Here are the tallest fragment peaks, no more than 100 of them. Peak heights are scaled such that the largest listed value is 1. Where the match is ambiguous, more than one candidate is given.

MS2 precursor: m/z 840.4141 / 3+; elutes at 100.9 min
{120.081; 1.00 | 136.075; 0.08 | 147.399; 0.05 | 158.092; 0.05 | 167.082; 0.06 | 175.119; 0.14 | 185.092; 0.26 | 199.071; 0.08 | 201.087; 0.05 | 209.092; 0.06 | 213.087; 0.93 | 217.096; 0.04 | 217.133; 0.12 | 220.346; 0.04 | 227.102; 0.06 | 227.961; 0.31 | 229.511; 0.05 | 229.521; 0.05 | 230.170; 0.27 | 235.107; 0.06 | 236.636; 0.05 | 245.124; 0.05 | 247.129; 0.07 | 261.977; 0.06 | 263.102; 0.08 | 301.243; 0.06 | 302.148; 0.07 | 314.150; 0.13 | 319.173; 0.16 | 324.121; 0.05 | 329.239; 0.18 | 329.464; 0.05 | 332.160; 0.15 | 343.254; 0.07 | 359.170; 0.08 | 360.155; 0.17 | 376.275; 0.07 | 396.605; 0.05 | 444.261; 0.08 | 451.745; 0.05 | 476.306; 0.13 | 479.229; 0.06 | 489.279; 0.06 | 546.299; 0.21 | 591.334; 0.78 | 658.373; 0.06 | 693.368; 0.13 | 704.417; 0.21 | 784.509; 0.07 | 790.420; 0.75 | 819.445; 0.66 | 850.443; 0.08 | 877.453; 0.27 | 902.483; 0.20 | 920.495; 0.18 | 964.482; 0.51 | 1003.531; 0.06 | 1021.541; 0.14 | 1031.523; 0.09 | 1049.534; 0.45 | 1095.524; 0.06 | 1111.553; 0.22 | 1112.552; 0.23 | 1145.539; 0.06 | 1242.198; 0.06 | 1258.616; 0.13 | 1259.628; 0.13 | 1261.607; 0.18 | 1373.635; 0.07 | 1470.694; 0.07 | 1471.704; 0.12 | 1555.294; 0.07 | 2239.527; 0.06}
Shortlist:
1) [TMT6plex]-VFDLDTEPDFFSSPFGGIGSR | confident, 99%
Mods: a TMT 6/10/11-plex tag on the N-terminus
Formula: C113[13C]4H168N25[15N]O36
Calculated monoisotopic mass: 2518.2219 Da
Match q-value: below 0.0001
Observed mass: 2518.220 Da
Order not fixed by the main ion series: G17-I18, G19-S20
Peaks accounted for: 175.12: y1 | 319.17: y3 | 489.28: y5 | 546.30: y6 | 693.37: y7 | 790.42: y8 | 877.45: y9 | 964.48: y10 | 1111.55: y11 | 1258.62: y12 | 1373.64: y13 | 1470.69: y14 | 329.24: b1 | 476.31: b2 | 591.33: b3 | 704.42: b4 | 819.45: b5 | 920.50: b6 | 1049.53: b7 | 1261.61: b9 | 158.09: y1-17 | 245.12: y2-17 | 302.15: y3-17 | 902.48: b6-18 | 1031.52: b7-18 | 301.24: a1 | 1021.54: a7 | 167.08: internal SP-18 | 185.09: internal SP | 209.09: internal EP-18 | 213.09: internal PD | 217.10: internal FS-18 | 227.10: internal EP | 235.11: internal FS | 263.10: internal FD | 314.15: internal SPF-18 | 332.16: internal SPF | 359.17: internal PFGG | 360.16: internal PDF | 120.08: Imm-F | 230.17: cleaved tag | 1112.55: y11 isotope | 1259.63: y12 isotope | 1471.70: y14 isotope

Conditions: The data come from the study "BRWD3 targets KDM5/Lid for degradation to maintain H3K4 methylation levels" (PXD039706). Derived from Drosophila melanogaster. Experimental condition: material: embryos; time: 18-24 h after egg laying; extract: anti-HA immunoprecipitation; mixed conditions: BRWD3-HA IP and Oregon-R control IP, 3 replicates each. The protein sample was treated with trypsin for digestion. The instrument was Orbitrap Fusion, and the fragmentation method was HCD.